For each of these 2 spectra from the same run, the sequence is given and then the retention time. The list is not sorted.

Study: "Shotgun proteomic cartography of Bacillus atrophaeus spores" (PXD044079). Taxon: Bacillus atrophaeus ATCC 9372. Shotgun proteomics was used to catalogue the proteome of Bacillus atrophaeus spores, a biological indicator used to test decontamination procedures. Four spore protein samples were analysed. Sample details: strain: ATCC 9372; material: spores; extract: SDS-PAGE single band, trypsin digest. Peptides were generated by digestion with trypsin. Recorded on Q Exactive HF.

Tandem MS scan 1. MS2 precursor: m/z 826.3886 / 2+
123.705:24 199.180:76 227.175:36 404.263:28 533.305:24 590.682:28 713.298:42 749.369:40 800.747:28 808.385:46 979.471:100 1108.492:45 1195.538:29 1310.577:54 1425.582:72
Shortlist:
#1 LLDDSQ[Deamidated]TETDETKR (0.98)
Peaks accounted for:
123.705 24 ?
199.180 76 a2
227.175 36 b2
404.263 28 y3
533.305 24 y4
590.682 28 ?
713.298 42 y12^2+
749.369 40 y6
800.747 28 ?
808.385 46 ?
979.471 100 y8
1108.492 45 y9
1195.538 29 y10
1310.577 54 y11
1425.582 72 y12
Eluted at 37.1 min

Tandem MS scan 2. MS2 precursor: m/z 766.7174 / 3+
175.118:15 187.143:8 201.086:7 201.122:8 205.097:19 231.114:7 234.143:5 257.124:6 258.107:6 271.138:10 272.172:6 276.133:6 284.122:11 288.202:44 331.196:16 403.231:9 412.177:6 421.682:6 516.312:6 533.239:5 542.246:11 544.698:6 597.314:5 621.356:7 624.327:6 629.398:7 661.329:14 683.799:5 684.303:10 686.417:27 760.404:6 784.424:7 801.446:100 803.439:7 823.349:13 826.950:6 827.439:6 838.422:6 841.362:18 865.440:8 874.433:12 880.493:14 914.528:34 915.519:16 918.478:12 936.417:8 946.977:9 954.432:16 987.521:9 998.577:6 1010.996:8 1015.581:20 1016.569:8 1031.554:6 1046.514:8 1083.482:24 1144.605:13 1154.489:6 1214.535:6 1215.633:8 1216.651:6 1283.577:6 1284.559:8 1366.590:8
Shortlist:
#1 LANHSC[Carbamidomethyl]GTIEAETIN[Deamidated]GLIDLR (0.99)
Peaks accounted for:
175.118 15 y1
187.143 8 ?
201.086 7 int EA
201.122 8 ?
205.097 19 ?
231.114 7 ?
234.143 5 ?
257.124 6 ?
258.107 6 ?
271.138 10 ?
272.172 6 ?
276.133 6 ?
284.122 11 ?
288.202 44 y2
331.196 16 ?
403.231 9 y3
412.177 6 b8-H2O^2+
421.682 6 ?
516.312 6 y4
533.239 5 b10-H2O^2+
542.246 11 b10^2+
544.698 6 ?
597.314 5 ?
621.356 7 ?
624.327 6 ?
629.398 7 y5
661.329 14 ?
683.799 5 b13-H2O^2+
684.303 10 b13-NH3^2+
686.417 27 y6
760.404 6 ?
784.424 7 y7-NH3
801.446 100 y7
803.439 7 ?
823.349 13 b8-H2O
826.950 6 ?
827.439 6 ?
838.422 6 ?
841.362 18 b8
865.440 8 ?
874.433 12 ?
880.493 14 ?
914.528 34 y8
915.519 16 ?
918.478 12 ?
936.417 8 ?
946.977 9 ?
954.432 16 b9
987.521 9 ?
998.577 6 ?
1010.996 8 ?
1015.581 20 y9
1016.569 8 ?
1031.554 6 ?
1046.514 8 ?
1083.482 24 b10
1144.605 13 y10
1154.489 6 ?
1214.535 6 ?
1215.633 8 ?
1216.651 6 ?
1283.577 6 b12
1284.559 8 ?
1366.590 8 b13-H2O
Eluted at 94.7 min